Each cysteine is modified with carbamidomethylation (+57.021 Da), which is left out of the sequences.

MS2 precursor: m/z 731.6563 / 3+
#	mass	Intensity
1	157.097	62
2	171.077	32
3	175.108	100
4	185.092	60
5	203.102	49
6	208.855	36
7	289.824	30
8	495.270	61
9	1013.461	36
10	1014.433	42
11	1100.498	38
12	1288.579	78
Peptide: TTTTNDAEASTSTSSENPNHK
Certainty: 90%
Other possibilities: none close
Molecular formula: C85H137N27O41
Theoretical neutral mass: 2191.9465 Da
Matched intensity: 68%
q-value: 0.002
Measured neutral mass: 2191.947 Da
Annotated peaks: a2 = 175.108; b2-H2O = 185.092; b2 = 203.102; y4 = 495.270; y9 = 1013.461; y10 = 1100.498; y12 = 1288.579

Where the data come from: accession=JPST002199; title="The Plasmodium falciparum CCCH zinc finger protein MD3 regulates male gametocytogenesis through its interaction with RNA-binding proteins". Sample conditions: organism: Plasmodium falciparum. Proteolytic enzyme: trypsin. Precursors were fragmented using HCD.